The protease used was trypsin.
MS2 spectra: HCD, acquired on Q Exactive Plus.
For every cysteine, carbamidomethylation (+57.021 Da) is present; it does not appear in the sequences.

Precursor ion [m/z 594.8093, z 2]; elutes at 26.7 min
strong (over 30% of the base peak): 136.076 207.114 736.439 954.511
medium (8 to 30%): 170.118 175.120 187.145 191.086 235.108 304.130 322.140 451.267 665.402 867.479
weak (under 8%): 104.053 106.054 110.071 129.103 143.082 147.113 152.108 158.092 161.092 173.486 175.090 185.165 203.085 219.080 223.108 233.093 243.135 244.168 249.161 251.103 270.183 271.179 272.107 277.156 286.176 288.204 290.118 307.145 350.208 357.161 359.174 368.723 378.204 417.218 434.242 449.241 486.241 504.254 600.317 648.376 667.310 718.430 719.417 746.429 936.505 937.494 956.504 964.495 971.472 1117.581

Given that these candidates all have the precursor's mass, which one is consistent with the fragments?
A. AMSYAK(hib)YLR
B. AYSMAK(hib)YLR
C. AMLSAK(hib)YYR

B
In terms of matched b and y ions, the counts are 9 for A, 12 for B and 3 for C.

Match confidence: very likely
Assigned peaks: y7 (954.511) | imm(Y) (136.076) | a2 (207.114) | y5 (736.439) | y6 (867.479) | y4 (665.402) | b2 (235.108) | y1 (175.120) | y3 (451.267) | b3 (322.140) | b3-H2O (304.130) | internal SM-CO (191.086) | y2 (288.204) | y6++ (434.242) | internal AK(hib) (286.176) | internal SM (219.080) | y7-H2O (936.505) | y8 (1117.581) | internal MAK(hib) (417.218) | imm(M) (104.053) | internal SMAK(hib) (504.254) | internal YS (251.103) | y7-NH3 (937.494) | internal AK(hib)Y (449.241) | internal YS-CO (223.108) | y4-NH3 (648.376) | internal SMA (290.118) | internal K(hib)Y-CO (350.208) | y1-NH3 (158.092) | y5++ (368.723) | internal MA-CO (175.090) | internal YL-CO (249.161) | y2-NH3 (271.179) | internal SMA-H2O (272.107) | internal YS-H2O (233.093) | y5-NH3 (719.417) | internal K(hib)Y (378.204) | internal YL (277.156) | internal MA (203.085)